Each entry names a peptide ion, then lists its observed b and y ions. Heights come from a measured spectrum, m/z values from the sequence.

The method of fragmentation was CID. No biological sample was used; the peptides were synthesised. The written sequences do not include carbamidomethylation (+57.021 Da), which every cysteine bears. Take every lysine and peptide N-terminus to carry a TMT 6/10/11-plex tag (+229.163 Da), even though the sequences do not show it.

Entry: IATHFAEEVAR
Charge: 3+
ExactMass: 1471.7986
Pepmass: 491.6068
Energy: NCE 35
mzs: [175.119, 246.156, 326.703, 343.254, 345.224, 400.237, 411.211, 414.291, 435.755, 474.267, 479.741, 500.277, 515.339, 530.265, 564.798, 565.783, 603.310, 614.332, 649.851, 652.398, 674.347, 821.415]
intensities: [3.0, 2.0, 100.0, 4.0, 10.0, 71.0, 6.0, 10.0, 31.0, 22.0, 6.0, 9.0, 41.0, 2.0, 15.0, 12.0, 88.0, 10.0, 4.0, 40.0, 90.0, 48.0]
ann: ["y(1)", "y(2)", "b(4)^2+", "b(1)", "y(3)", "b(5)^2+", "y(7)^2+", "b(2)", "b(6)^2+", "y(4)", "y(8)^2+", "b(7)^2+", "b(3)", "y(9)^2+", "b(8)^2+", "y(10)^2+", "y(5)", "b(9)^2+", "b(10)^2+", "b(4)", "y(6)", "y(7)"]

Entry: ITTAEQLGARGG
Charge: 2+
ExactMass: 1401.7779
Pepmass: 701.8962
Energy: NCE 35
mzs: [289.162, 343.254, 360.199, 394.206, 417.220, 429.725, 444.302, 530.305, 530.773, 545.350, 616.387, 635.869, 658.363, 664.380, 745.429, 787.406, 858.443, 873.488, 959.490, 986.572, 1043.593, 1060.538, 1114.631]
intensities: [2.0, 36.0, 2.0, 1.0, 11.0, 1.0, 14.0, 11.0, 2.0, 18.0, 25.0, 84.0, 58.0, 17.0, 50.0, 14.0, 22.0, 38.0, 34.0, 25.0, 15.0, 100.0, 10.0]
ann: ["y(3)", "b(1)", "y(4)", "y(8)^2+", "y(5)", "y(9)^2+", "b(2)", "y(6)", "y(11)^2+", "b(3)", "b(4)", "b(10)^2+", "y(7)", "b(11)^2+", "b(5)", "y(8)", "y(9)", "b(6)", "y(10)", "b(7)", "b(8)", "y(11)", "b(9)"]

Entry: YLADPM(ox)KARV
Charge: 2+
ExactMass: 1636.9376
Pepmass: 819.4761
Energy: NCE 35
mzs: [393.234, 473.789, 506.318, 577.355, 692.382, 702.482, 760.937, 789.434, 946.571, 1061.598, 1132.635, 1245.719]
intensities: [4.0, 12.0, 3.0, 3.0, 100.0, 2.0, 7.0, 7.0, 58.0, 2.0, 2.0, 1.0]
ann: ["b(1)", "y(6)^2+", "b(2)", "b(3)", "b(4)", "y(4)", "b(9)^2+", "b(5)", "y(6)", "y(7)", "y(8)", "y(9)"]

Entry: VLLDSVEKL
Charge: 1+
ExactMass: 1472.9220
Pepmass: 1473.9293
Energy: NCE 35
mzs: [442.323, 489.360, 555.407, 618.402, 670.434, 717.471, 757.466, 804.503, 856.534, 919.530, 985.577, 1032.614, 1145.698, 1342.835]
intensities: [4.0, 14.0, 3.0, 14.0, 41.0, 5.0, 14.0, 81.0, 12.0, 11.0, 33.0, 15.0, 27.0, 100.0]
ann: ["b(2)", "y(2)", "b(3)", "y(3)", "b(4)", "y(4)", "b(5)", "y(5)", "b(6)", "y(6)", "b(7)", "y(7)", "y(8)", "b(8)"]

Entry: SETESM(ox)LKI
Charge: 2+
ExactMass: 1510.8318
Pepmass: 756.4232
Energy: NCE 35
mzs: [317.202, 446.245, 489.360, 547.292, 598.326, 602.444, 676.335, 690.876, 749.479, 763.367, 836.511, 910.403, 965.554, 1023.487, 1066.602, 1195.644]
intensities: [5.0, 17.0, 12.0, 7.0, 1.0, 7.0, 26.0, 100.0, 5.0, 4.0, 15.0, 4.0, 4.0, 5.0, 12.0, 4.0]
ann: ["b(1)", "b(2)", "y(2)", "b(3)", "y(8)^2+", "y(3)", "b(4)", "b(8)^2+", "y(4)", "b(5)", "y(5)", "b(6)", "y(6)", "b(7)", "y(7)", "y(8)"]

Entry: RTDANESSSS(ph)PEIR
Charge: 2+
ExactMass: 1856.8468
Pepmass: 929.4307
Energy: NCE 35
mzs: [288.203, 386.271, 417.246, 428.184, 487.319, 502.254, 514.298, 536.221, 589.286, 593.243, 602.346, 628.761, 672.785, 673.383, 681.297, 686.275, 721.312, 736.799, 768.329, 785.833, 787.426, 842.375, 855.361, 916.469, 942.393, 1003.501, 1071.435, 1090.533, 1177.565, 1185.478, 1256.516, 1344.563, 1371.542, 1472.590, 1570.658, 1683.742]
intensities: [25.0, 15.0, 3.0, 3.0, 6.0, 4.0, 77.0, 5.0, 2.0, 6.0, 100.0, 5.0, 13.0, 9.0, 10.0, 17.0, 8.0, 5.0, 12.0, 12.0, 37.0, 32.0, 26.0, 9.0, 4.0, 4.0, 7.0, 8.0, 10.0, 6.0, 38.0, 6.0, 1.0, 29.0, 9.0, 17.0]
ann: ["y(2)", "b(1)", "y(3)", "y(7)^2+", "b(2)", "b(7)^2+", "y(4)", "y(9)^2+", "b(9)^2+", "y(10)^2+", "b(3)", "y(11)^2+", "b(10)^2+", "b(4)", "y(5)", "y(12)^2+", "b(11)^2+", "y(13)^2+", "y(6)", "b(12)^2+", "b(5)", "b(13)^2+", "y(7)", "b(6)", "y(8)", "b(7)", "y(9)", "b(8)", "b(9)", "y(10)", "y(11)", "b(10)", "y(12)", "y(13)", "b(12)", "b(13)"]

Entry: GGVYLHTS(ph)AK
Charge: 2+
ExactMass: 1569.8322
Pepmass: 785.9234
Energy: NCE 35
mzs: [376.276, 443.282, 447.313, 606.345, 614.311, 715.359, 719.429, 852.418, 856.488, 957.536, 965.502, 1128.565, 1227.634]
intensities: [5.0, 3.0, 9.0, 5.0, 3.0, 100.0, 12.0, 2.0, 6.0, 2.0, 3.0, 2.0, 1.0]
ann: ["y(1)", "b(3)", "y(2)", "b(4)", "y(3)", "y(4)", "b(5)", "y(5)", "b(6)", "b(7)", "y(6)", "y(7)", "y(8)"]

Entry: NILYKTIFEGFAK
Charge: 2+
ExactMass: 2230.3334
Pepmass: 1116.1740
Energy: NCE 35
mzs: [344.213, 376.276, 447.313, 457.297, 570.381, 571.326, 594.381, 596.379, 651.403, 652.921, 726.455, 733.445, 749.955, 780.445, 790.976, 819.487, 831.487, 888.029, 893.021, 927.514, 928.540, 944.571, 1040.598, 1090.703, 1141.646, 1191.750, 1304.834, 1451.903, 1498.903, 1580.945, 1637.967, 1661.967, 1775.051, 1785.035, 1856.072, 1888.135]
intensities: [14.0, 35.0, 21.0, 34.0, 36.0, 5.0, 12.0, 4.0, 83.0, 19.0, 6.0, 21.0, 18.0, 38.0, 22.0, 13.0, 23.0, 27.0, 26.0, 78.0, 31.0, 31.0, 52.0, 56.0, 62.0, 38.0, 47.0, 40.0, 47.0, 100.0, 14.0, 44.0, 32.0, 24.0, 30.0, 7.0]
ann: ["b(1)", "y(1)", "y(2)", "b(2)", "b(3)", "y(8)^2+", "y(3)", "b(6)^2+", "y(4)", "b(7)^2+", "b(8)^2+", "b(4)", "y(9)^2+", "y(5)", "b(9)^2+", "b(10)^2+", "y(10)^2+", "y(11)^2+", "b(11)^2+", "y(6)", "b(12)^2+", "y(12)^2+", "y(7)", "b(5)", "y(8)", "b(6)", "b(7)", "b(8)", "y(9)", "b(9)", "b(10)", "y(10)", "y(11)", "b(11)", "b(12)", "y(12)"]

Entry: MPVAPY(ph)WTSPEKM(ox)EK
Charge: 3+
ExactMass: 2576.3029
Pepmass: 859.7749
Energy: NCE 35
mzs: [361.211, 376.276, 458.263, 505.318, 557.332, 569.831, 618.357, 628.369, 652.354, 661.873, 712.397, 725.422, 926.951, 963.485, 968.451, 975.478, 1009.612, 1010.996, 1037.003, 1060.531, 1101.524, 1109.057, 1138.654, 1154.531, 1235.707, 1255.578, 1322.739, 1342.610, 1423.787, 1568.706]
intensities: [46.0, 17.0, 7.0, 14.0, 49.0, 6.0, 38.0, 79.0, 7.0, 13.0, 9.0, 3.0, 26.0, 10.0, 4.0, 100.0, 4.0, 68.0, 4.0, 38.0, 7.0, 99.0, 3.0, 3.0, 9.0, 2.0, 5.0, 4.0, 1.0, 1.0]
ann: ["b(1)", "y(1)", "b(2)", "y(2)", "b(3)", "y(5)^2+", "y(6)^2+", "b(4)", "y(3)", "y(7)^2+", "y(8)^2+", "b(5)", "y(10)^2+", "b(12)^2+", "b(6)", "y(11)^2+", "y(4)", "y(12)^2+", "b(13)^2+", "y(13)^2+", "b(14)^2+", "y(14)^2+", "y(5)", "b(7)", "y(6)", "b(8)", "y(7)", "b(9)", "y(8)", "b(11)"]

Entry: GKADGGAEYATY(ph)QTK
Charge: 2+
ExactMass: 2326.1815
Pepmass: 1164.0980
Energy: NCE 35
mzs: [376.276, 477.323, 605.382, 644.450, 689.872, 715.487, 830.514, 848.412, 861.911, 887.535, 925.940, 944.557, 949.459, 976.464, 1015.594, 1020.496, 1021.006, 1144.636, 1183.560, 1307.700, 1312.602, 1378.737, 1383.640, 1440.661, 1479.784, 1497.682, 1612.709, 1683.746, 1722.814, 1850.873]
intensities: [4.0, 3.0, 4.0, 7.0, 1.0, 5.0, 100.0, 4.0, 1.0, 4.0, 2.0, 6.0, 9.0, 2.0, 6.0, 9.0, 4.0, 15.0, 9.0, 5.0, 2.0, 7.0, 3.0, 4.0, 9.0, 61.0, 3.0, 2.0, 1.0, 1.0]
ann: ["y(1)", "y(2)", "y(3)", "b(2)", "b(10)^2+", "b(3)", "b(4)", "y(4)", "b(12)^2+", "b(5)", "b(13)^2+", "b(6)", "y(5)", "b(14)^2+", "b(7)", "y(6)", "y(14)^2+", "b(8)", "y(7)", "b(9)", "y(8)", "b(10)", "y(9)", "y(10)", "b(11)", "y(11)", "y(12)", "y(13)", "b(12)", "b(13)"]

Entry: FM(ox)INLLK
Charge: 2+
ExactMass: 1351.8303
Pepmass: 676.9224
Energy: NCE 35
mzs: [376.276, 377.239, 489.360, 716.487, 977.569]
intensities: [100.0, 50.0, 50.0, 50.0, 50.0]
ann: ["y(1)", "b(1)", "y(2)", "y(4)", "b(6)"]

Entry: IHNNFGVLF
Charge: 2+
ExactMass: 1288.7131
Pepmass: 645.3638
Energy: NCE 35
mzs: [279.170, 343.254, 354.703, 428.237, 435.260, 456.748, 480.313, 506.282, 562.824, 582.329, 594.356, 708.399, 855.467, 912.489, 1011.557]
intensities: [5.0, 2.0, 2.0, 4.0, 1.0, 41.0, 9.0, 100.0, 41.0, 2.0, 2.0, 3.0, 3.0, 2.0, 9.0]
ann: ["y(2)", "b(1)", "b(4)^2+", "b(5)^2+", "y(4)", "b(6)^2+", "b(2)", "b(7)^2+", "b(8)^2+", "y(5)", "b(3)", "b(4)", "b(5)", "b(6)", "b(7)"]